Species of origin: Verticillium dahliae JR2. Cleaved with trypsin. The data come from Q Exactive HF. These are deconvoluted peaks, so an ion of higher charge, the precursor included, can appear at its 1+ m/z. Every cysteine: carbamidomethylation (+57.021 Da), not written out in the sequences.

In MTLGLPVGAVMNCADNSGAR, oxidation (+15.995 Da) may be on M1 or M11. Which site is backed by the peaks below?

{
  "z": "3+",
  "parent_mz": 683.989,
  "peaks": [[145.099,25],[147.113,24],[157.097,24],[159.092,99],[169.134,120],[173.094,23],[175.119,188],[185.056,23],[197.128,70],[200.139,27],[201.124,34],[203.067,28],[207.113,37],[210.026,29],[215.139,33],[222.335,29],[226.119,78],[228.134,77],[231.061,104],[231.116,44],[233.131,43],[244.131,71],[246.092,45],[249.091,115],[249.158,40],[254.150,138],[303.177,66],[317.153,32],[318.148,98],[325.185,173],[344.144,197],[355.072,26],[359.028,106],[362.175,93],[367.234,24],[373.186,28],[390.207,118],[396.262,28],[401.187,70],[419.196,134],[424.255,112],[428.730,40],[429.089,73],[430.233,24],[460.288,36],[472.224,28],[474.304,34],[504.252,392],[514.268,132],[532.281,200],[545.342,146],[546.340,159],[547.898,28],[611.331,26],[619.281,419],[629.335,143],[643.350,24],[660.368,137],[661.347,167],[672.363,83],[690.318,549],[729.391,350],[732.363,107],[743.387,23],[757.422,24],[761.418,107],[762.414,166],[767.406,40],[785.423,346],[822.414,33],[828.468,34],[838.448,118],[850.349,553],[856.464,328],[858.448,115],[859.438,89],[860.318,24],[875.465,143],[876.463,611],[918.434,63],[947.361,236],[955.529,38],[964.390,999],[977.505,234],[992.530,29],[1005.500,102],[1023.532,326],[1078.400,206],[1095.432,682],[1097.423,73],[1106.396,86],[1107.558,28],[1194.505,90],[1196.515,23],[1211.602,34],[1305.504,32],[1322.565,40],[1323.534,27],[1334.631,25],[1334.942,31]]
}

site: M1 | peptide: M[+15.9949]TLGLPVGAVMNCADNSGAR. What is seen for b8 at 785.423, b9 at 856.464 and y10 at 1095.432 fits M1 and does not fit M11.

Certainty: confident
Interpreted peaks:
- 964.390: y9
- 1095.432: y10
- 850.349: y8
- 690.318: y7
- 619.281: y6
- 504.252: y5
- 785.423: b8
- 856.464: b9
- 947.361: y9-NH3
- 1078.400: y10-NH3
- 532.281: b5
- 175.119: y1
- 325.185: int(PVGA)
- 629.335: b6
- 254.150: int(PVG)
- 419.196: b4
- 514.268: b5-H2O
- 169.134: int(PV-CO)
- 390.207: y4
- 838.448: b9-H2O
- 249.091: b2
- 424.255: int(PVGAV)
- 362.175: b3
- 1194.505: y11
- 228.134: int(VGA)
- 401.187: b4-H2O
- 197.128: int(PV)
- 303.177: y3
- 246.092: int(MN)
- 231.116: int(VM)
- 1322.565: y13
- 767.406: b8-H2O
- 955.529: b10
- 828.468: a9
- 215.139: int(TL)
- 373.186: y4-NH3
- 367.234: int(GLPV)
- 157.097: int(VG)